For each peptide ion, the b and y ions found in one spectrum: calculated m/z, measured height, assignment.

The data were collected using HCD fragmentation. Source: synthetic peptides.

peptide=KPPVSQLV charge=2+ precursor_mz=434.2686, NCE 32
118.086 / 57 "y1"
226.155 / 15 "b2"
231.170 / 25 "y2"
255.158 / 2 "b5^2"
319.187 / 4 "b6^2"
323.208 / 5 "b3"
422.276 / 27 "b4"
637.367 / 100 "b6"
642.382 / 2 "y6"
739.435 / 2 "y7"
750.451 / 35 "b7"

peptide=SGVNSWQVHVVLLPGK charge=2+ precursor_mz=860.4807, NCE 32
147.113 / 10 "y1"
204.134 / 17 "y2"
244.129 / 4 "b3"
301.187 / 100 "y3"
358.172 / 3 "b4"
414.271 / 12 "y4"
445.204 / 3 "b5"
527.355 / 4 "y5"
547.773 / 2 "b10^2"
626.424 / 5 "y6"
631.283 / 2 "b6"
638.382 / 1 "y11^2"
681.898 / 2 "y12^2"
725.492 / 2 "y7"
738.920 / 2 "y13^2"
759.342 / 2 "b7"
858.410 / 4 "b8"
862.551 / 6 "y8"
961.619 / 4 "y9"
995.469 / 11 "b9"
1089.678 / 3 "y10"
1094.538 / 14 "b10"
1193.606 / 12 "b11"
1275.757 / 2 "y11"
1306.690 / 13 "b12"
1419.774 / 9 "b13"

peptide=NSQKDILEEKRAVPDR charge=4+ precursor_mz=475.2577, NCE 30
175.119 / 21 "y1"
194.103 / 3 "y3^2"
202.082 / 4 "b2"
281.172 / 1 "y7^3"
287.135 / 3 "b5^2"
290.146 / 1 "y2"
324.186 / 3 "y8^3"
330.141 / 2 "b3"
357.206 / 2 "y6^2"
367.200 / 2 "y9^3"
387.199 / 13 "y3"
404.895 / 14 "y10^3"
421.254 / 25 "y7^2"
442.589 / 8 "y11^3"
458.236 / 4 "b4"
480.932 / 6 "y12^3"
485.775 / 30 "y8^2"
523.630 / 13 "y13^3"
550.296 / 100 "y9^2"
566.316 / 5 "y14^3"
573.263 / 17 "b5"
593.309 / 5 "b10^2"
595.327 / 35 "y15^3"
606.838 / 51 "y10^2"
663.380 / 9 "y11^2"
686.347 / 13 "b6"
713.405 / 1 "y6"
720.894 / 12 "y12^2"
784.941 / 6 "y13^2"

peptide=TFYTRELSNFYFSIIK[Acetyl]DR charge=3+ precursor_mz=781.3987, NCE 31
175.119 / 15 "y1"
249.123 / 13 "b2"
290.146 / 9 "y2"
460.251 / 31 "y3"
556.772 / 9 "b9^2"
573.336 / 77 "y4"
630.306 / 22 "b10^2"
669.336 / 3 "b5"
686.420 / 34 "y5"
773.452 / 94 "y6"
911.462 / 13 "b7"
920.520 / 100 "y7"
966.005 / 4 "y15^2"
998.494 / 5 "b8"
1047.536 / 30 "y16^2"
1083.583 / 33 "y8"
1112.537 / 46 "b9"
1259.605 / 42 "b10"
1422.669 / 14 "b11"

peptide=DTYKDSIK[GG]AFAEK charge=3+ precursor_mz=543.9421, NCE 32
147.113 / 64 "y1"
217.082 / 24 "b2"
276.155 / 20 "y2"
347.193 / 36 "y3"
404.222 / 18 "y6^2"
494.261 / 46 "y4"
533.264 / 8 "b8^2"
565.298 / 100 "y5"
623.267 / 25 "b5"
625.841 / 32 "y10^2"
707.372 / 38 "y11^2"
710.299 / 40 "b6"
807.436 / 37 "y6"
823.383 / 22 "b7"
1065.521 / 7 "b8"
1122.579 / 18 "y9"

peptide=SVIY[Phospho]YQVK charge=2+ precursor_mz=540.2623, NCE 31
147.113 / 5 "y1"
187.108 / 35 "b2"
246.181 / 6 "y2"
300.192 / 4 "b3"
374.240 / 6 "y3"
447.212 / 49 "y6^2"
496.746 / 3 "y7^2"
537.303 / 23 "y4"
543.221 / 2 "b4"
780.333 / 63 "y5"
893.417 / 100 "y6"
992.485 / 1 "y7"

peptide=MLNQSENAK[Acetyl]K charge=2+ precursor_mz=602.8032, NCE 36
147.113 / 31 "y1"
245.132 / 53 "b2"
317.218 / 65 "y2"
359.175 / 20 "b3"
388.255 / 35 "y3"
502.298 / 46 "y4"
631.341 / 33 "y5"
718.373 / 100 "y6"
846.432 / 19 "y7"
960.474 / 79 "y8"
1073.559 / 10 "y9"

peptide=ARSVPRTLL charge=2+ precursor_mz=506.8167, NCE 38
132.102 / 17 "y1"
228.146 / 17 "b2"
245.186 / 10 "y2"
315.178 / 10 "b3"
334.204 / 41 "b6^2"
384.727 / 17 "b7^2"
414.246 / 51 "b4"
441.269 / 24 "b8^2"
471.298 / 7 "y8^2"
502.335 / 5 "y4"
511.299 / 2 "b5"
599.388 / 80 "y5"
698.456 / 22 "y6"
785.488 / 100 "y7"